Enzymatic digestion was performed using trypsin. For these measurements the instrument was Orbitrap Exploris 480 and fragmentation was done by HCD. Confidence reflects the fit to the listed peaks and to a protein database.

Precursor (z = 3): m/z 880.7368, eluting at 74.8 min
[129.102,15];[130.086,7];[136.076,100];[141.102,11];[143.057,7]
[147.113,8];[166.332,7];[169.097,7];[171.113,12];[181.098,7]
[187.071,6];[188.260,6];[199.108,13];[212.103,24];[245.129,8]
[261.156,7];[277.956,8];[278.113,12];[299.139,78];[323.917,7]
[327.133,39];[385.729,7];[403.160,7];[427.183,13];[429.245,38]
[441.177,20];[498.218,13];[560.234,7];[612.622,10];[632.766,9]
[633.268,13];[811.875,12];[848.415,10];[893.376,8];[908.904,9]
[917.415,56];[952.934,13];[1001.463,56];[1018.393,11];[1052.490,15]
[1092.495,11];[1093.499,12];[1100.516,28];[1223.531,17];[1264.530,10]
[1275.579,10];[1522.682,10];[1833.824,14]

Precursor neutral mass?
Multiplying (m/z − 1.00728) by 3 gives a neutral mass of 2639.189 Da.

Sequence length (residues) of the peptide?
The peptide is 23 residues long.

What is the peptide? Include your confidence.
YYNPTPAPDVDAIMC(cam)QSC(cam)KPANK
Match probability: 99%

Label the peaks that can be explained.
129.102 = y1-H2O | 130.086 = y1-NH3 | 136.076 = Y immonium | 141.102 = internal PA-CO | 147.113 = y1 | 169.097 = internal PA | 171.113 = internal PT-CO | 181.098 = internal PT-H2O | 187.071 = internal DA | 199.108 = internal PT | 212.103 = internal NP | 261.156 = y2 | 278.113 = internal YN | 299.139 = a2 | 327.133 = b2 | 427.183 = internal PDVD | 429.245 = y4 | 441.177 = b3 | 498.218 = internal PDVDA | 908.904 = y16-NH3²⁺ | 917.415 = y16²⁺ | 952.934 = y17²⁺ | 1001.463 = y18²⁺ | 1092.495 = y9 | 1093.499 = y9 iso1 | 1100.516 = y20²⁺ | 1223.531 = y10 | 1522.682 = y13 | 1833.824 = y16

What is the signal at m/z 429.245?
At m/z 429.245: y4, corresponding to the last 4 residues (PANK), charge 1+.

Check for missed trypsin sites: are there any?
None present.

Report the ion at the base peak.
The ion at m/z 136.076 is Y immonium, corresponding to the immonium ion of tyrosine.

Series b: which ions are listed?
b2 and b3.